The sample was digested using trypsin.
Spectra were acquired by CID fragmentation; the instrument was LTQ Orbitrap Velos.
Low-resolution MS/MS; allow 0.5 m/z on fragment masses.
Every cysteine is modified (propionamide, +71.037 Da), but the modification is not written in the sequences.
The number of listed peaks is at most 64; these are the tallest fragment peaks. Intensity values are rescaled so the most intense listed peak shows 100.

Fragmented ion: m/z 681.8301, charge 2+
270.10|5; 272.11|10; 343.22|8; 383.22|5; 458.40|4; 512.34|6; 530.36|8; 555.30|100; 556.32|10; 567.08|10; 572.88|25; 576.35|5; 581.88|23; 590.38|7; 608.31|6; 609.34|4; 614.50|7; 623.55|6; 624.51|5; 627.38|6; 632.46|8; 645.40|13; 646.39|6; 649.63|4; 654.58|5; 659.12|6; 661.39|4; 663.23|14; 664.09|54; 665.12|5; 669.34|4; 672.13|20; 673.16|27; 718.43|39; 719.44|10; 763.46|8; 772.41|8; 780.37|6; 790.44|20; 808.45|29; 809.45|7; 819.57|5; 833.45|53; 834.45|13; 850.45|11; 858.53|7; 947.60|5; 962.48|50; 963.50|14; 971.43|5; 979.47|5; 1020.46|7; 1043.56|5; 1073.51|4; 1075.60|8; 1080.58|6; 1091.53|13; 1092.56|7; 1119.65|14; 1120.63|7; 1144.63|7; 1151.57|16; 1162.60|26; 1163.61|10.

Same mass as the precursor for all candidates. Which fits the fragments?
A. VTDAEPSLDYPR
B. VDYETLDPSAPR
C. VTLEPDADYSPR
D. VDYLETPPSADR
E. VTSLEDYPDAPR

E; VTSLEDYPDAPR.

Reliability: 0.99
Fragment annotation:
272.11: y2
343.22: y3
383.22: b4-H2O
458.40: y4
512.34: b5-H2O
530.36: b5
555.30: y5
556.32: y5 M+1
572.88: y10-H2O²⁺
581.88: y10²⁺
627.38: b6-H2O
632.46: y11²⁺
645.40: b6
646.39: b6 M+1
673.16: precursor-H2O²⁺
718.43: y6
719.44: y6 M+1
790.44: b7-H2O
808.45: b7
809.45: b7 M+1
833.45: y7
834.45: y7 M+1
962.48: y8
963.50: y8 M+1
1020.46: b9
1073.51: b10-H2O
1075.60: y9
1091.53: b10
1092.56: b10 M+1
1144.63: y10-H2O
1162.60: y10
1163.61: y10 M+1